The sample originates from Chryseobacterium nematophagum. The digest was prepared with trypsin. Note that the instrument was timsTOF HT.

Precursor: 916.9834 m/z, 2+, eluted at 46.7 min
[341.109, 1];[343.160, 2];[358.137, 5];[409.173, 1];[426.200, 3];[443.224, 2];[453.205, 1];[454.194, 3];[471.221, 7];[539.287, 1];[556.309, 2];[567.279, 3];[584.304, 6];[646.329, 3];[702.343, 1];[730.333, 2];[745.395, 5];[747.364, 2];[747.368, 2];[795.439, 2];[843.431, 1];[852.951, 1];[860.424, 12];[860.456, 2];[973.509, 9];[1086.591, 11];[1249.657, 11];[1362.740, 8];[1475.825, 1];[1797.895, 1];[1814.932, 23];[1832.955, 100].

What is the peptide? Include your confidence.
QDNILYLIDVNNKDR
Estimated probability: 99%

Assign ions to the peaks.
1832.955 [prec], 860.424 [y7], 1249.657 [y10], 1086.591 [y9], 973.509 [y8], 1362.740 [y11], 471.221 [b4], 584.304 [b5], 745.395 [y6], 358.137 [b3], 646.329 [y5], 567.279 [b5-NH3], 454.194 [b4-NH3], 747.368 [b6], 556.309 [a5], 443.224 [a4], 860.456 [b7], 795.439 [y13++], 343.160 [DNI internal], 852.951 [y14++], 341.109 [b3-NH3], 1475.825 [y12], 843.431 [b7-NH3], 453.205 [b4-H2O]

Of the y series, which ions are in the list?
y5, y6, y7, y8, y9, y10, y11, y12, y13 and y14.